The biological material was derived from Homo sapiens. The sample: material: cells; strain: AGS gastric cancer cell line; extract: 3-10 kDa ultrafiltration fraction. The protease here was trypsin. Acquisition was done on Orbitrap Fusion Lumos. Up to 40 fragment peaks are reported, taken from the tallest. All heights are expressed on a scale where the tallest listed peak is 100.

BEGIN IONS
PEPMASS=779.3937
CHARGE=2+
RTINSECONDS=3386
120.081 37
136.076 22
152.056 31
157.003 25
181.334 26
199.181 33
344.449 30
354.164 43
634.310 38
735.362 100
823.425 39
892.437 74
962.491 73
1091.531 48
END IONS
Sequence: [Gln->pyro-Glu]-QLELENLTTQETR (prob. 90%)
Theoretical neutral mass: 1556.7682 Da | Error: +3.0 ppm | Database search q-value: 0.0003 | Taxon: Homo sapiens | Observed mass: 1556.773 Da
Peak annotations:
634.310 → y5
735.362 → y6
962.491 → y8
1091.531 → y9
354.164 → b3
823.425 → b7